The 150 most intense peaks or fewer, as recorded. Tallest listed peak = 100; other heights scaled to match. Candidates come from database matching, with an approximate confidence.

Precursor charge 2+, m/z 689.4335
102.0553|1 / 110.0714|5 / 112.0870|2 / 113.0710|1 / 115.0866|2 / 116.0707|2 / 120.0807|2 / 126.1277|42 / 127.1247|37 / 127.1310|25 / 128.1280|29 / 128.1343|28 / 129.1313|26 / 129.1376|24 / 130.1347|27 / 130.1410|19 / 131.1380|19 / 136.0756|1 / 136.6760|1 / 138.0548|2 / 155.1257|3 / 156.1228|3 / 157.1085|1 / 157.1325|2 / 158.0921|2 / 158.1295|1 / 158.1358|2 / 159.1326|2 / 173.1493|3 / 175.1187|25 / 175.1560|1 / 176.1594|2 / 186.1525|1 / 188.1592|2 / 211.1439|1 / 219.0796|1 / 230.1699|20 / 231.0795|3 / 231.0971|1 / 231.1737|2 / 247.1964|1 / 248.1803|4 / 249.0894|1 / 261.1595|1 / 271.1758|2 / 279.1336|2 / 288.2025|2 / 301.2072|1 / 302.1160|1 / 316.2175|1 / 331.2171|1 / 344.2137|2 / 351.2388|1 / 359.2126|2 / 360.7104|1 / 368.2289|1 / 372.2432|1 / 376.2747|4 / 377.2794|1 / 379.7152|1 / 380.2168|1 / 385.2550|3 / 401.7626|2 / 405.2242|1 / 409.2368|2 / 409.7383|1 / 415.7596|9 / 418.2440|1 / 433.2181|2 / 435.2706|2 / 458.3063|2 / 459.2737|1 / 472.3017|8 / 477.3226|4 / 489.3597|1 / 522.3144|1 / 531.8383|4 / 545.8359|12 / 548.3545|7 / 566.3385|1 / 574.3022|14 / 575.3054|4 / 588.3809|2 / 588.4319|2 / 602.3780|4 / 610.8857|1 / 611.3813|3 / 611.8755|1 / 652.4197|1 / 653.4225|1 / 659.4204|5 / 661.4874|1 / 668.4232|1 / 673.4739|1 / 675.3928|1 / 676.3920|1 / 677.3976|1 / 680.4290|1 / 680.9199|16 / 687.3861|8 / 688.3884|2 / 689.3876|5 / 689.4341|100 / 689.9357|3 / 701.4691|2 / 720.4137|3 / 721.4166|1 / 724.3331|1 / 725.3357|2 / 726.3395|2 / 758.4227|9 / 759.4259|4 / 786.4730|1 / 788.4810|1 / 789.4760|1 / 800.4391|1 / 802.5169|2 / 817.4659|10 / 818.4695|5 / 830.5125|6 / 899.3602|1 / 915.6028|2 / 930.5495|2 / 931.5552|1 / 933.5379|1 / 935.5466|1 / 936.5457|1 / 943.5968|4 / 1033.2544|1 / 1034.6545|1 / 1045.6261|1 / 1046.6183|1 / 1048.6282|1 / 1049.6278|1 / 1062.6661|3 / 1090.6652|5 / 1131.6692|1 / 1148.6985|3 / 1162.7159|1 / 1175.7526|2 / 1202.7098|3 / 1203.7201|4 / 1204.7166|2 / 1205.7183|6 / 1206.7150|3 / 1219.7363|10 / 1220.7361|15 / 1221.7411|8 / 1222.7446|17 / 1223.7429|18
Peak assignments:
689.4341 → prec(2+)
126.1277 → tag reporter
127.1247 → tag reporter
128.1280 → tag reporter
128.1343 → tag reporter
130.1347 → tag reporter
129.1313 → tag reporter
127.1310 → tag reporter
175.1187 → y1
129.1376 → tag reporter
230.1699 → whole tag
130.1410 → tag reporter
131.1380 → tag reporter
680.9199 → prec-NH3(2+)
545.8359 → b5(2+)
472.3017 → b4(2+)
548.3545 → y4
830.5125 → b3
1090.6652 → b5
602.3780 → b6(2+)
943.5968 → b4
689.9357 → prec(2+) 13C
1062.6661 → a5
344.2137 → b1
158.0921 → y1-NH3
701.4691 → b2
112.0870 → Imm-R-NH3
802.5169 → a3
288.2025 → y2
435.2706 → y3
120.0807 → Imm-F
231.1737 → whole tag 13C
915.6028 → a4
271.1758 → y2-NH3
1034.6545 → y6
680.4290 → prec-H2O(2+)
102.0553 → Imm-E
157.1085 → y1-H2O
673.4739 → a2
418.2440 → y3-NH3
316.2175 → a1
Best hit: [TMT6plex]-NK[TMT6plex]EIFLR
Estimated probability: 99%
Monoisotopic mass: 1376.8546 Da
Precursor error: -1.5 ppm
Intensity explained: 63%
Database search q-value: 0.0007
Neutral mass: 1376.852 Da

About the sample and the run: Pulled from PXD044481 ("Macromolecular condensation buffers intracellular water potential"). Species: Mus musculus. Sample conditions: material: primary lung fibroblasts; tmt channels: control, hypoosmotic, hyperosmotic, low temperature, high temperature (duplicates) mixed in one run. Protease used: trypsin. Fragmentation was carried out by HCD, with Q Exactive as the instrument.